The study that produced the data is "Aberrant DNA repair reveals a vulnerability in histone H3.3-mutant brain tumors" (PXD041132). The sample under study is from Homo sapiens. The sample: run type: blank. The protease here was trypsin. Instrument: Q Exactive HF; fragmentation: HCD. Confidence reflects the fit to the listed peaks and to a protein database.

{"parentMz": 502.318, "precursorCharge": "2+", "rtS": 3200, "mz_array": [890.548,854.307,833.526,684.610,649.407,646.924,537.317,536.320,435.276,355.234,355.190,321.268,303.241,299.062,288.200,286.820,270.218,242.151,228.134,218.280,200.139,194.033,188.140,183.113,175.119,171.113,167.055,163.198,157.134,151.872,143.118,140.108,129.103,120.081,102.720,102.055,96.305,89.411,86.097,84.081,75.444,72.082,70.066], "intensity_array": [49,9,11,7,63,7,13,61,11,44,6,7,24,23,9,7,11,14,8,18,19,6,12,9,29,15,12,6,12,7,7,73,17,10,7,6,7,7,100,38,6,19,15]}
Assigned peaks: y1 175.12, y2 288.20, y3 435.28, y4 536.32, y5 649.41, y6 833.53, y7 890.55, b2 171.11, b3 355.23, a2 143.12, int GK[Propionyl] 242.15, immonium L/I 86.10, immonium F 120.08
Best hit: LGK[Propionyl]ITFIR
Match confidence: 90%
Close rivals: none
Mods: propionylation on K3
Molecular formula: C48H82N12O11
Intensity explained: 50%
Cleavages seen: 7 of 7
Source protein: Ubiquitin recognition factor in ER-associated degradation protein 1 (UFD1, Q92890)
Neutral mass: 1002.621 Da
Order not shown by the fragments: none